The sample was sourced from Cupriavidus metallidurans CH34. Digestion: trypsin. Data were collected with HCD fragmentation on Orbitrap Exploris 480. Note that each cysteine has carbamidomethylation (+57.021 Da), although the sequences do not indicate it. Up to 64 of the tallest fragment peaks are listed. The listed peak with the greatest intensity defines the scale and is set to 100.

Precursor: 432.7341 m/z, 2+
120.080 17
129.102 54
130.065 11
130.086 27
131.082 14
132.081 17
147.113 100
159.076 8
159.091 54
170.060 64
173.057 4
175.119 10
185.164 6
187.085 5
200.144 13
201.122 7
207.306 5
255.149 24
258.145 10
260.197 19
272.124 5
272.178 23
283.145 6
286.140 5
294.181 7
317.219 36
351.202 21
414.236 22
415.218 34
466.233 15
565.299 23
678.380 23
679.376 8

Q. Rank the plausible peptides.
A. WLVDGFK (very high)

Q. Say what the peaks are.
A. 120.080 -> immonium F, 129.102 -> y1-H2O, 130.086 -> y1-NH3, 147.113 -> y1, 159.091 -> immonium W, 173.057 -> DG internal, 272.124 -> VDG internal, 272.178 -> a2, 294.181 -> y2, 351.202 -> y3, 466.233 -> y4, 565.299 -> y5, 678.380 -> y6

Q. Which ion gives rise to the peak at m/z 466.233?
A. m/z 466.233: y4, the last 4 residues (DGFK), charge 1+.

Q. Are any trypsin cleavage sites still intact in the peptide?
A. No site was missed.